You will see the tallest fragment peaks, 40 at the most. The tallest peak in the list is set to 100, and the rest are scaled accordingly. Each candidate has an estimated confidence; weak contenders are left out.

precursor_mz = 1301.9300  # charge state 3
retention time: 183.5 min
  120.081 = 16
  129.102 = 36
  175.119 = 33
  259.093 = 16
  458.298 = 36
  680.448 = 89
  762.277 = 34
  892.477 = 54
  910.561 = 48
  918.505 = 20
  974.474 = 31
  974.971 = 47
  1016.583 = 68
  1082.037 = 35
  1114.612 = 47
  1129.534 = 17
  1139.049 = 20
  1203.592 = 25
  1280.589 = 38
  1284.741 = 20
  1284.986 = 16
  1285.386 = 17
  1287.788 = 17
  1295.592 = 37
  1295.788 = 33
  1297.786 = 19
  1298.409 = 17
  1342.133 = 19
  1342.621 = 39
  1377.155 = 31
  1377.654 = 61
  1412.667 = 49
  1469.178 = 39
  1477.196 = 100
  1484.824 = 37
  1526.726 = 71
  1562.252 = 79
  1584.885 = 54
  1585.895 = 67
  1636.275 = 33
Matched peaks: 175.119 y1+ +R | 974.474 y16++ | 1139.049 y19++ +DTI | 1377.155 y23++ | 1412.667 y24++ +A | 1477.196 y25++ +E | 1526.726 y26++ +V | 1562.252 y27++ +A | 762.277 b6-H2O+ | 1295.592 parent-H2O+++ | 120.081 imm. F | 974.971 y16++ iso1 | 1377.654 y23++ iso1
Peptide candidates:
* EMEENFAVEAANYQDTIGRLQDEIQNMKEEMAR selected as M+1 | fairly confident
PTMs: none
Chemical formula: C162H256N46O60S3
Monoisotopic mass: 3901.7557 Da
Intensity explained: 39%
Protein: Vimentin (VIM, P08670)
Measured neutral mass: 3902.768 Da (M+1 peak)
Order taken from the database: E1-F6, A11-Q14, D15-I17, G18-A32

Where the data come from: The origin of the sample is Homo sapiens. Sample conditions: strain: K562; material: nuclear fraction; extract: total protein; method: nanoLC-MS/MS Q Exactive Plus, data-dependent. Proteins were subjected to digestion with trypsin. Fragmentation mode: HCD.